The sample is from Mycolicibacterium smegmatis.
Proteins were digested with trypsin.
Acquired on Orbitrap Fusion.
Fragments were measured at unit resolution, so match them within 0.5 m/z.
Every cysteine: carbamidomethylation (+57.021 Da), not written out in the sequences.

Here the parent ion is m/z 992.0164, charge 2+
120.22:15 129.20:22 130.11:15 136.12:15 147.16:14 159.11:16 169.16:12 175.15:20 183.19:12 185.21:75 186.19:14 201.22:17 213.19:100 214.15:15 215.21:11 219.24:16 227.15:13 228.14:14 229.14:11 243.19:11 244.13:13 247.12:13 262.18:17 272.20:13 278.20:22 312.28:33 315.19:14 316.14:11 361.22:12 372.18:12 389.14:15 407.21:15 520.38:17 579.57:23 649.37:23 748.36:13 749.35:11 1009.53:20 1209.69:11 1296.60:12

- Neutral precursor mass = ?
  The value is 1982.018 Da, the product of (m/z − 1.00728) and 2.

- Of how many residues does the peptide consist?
  Length: 17 residues.

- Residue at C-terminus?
  The residue is lysine (K).

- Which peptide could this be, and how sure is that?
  {"VIVFNNSSLNFVELEMK": 0.99}

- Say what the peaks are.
  120.22	F immonium
129.20	y1-H2O
147.16	y1
185.21	a2
213.19	b2
278.20	y2
312.28	b3
389.14	y3-H2O
407.21	y3
520.38	y4
649.37	y5
748.36	y6
1009.53	y8
1209.69	y10
1296.60	y11

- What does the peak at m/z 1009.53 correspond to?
  m/z: 1009.53 | Ion: y8 | Description: the last 8 residues (NFVELEMK), charge 1+

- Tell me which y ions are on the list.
  y1, y2, y3, y4, y5, y6, y8, y10 and y11.

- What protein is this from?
  Pyruvate dehydrogenase [ubiquinone] (poxB, A0QZB5), residues 455 to 471.

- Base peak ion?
  m/z 213.19 represents b2, namely the first 2 residues (VI), charge 1+.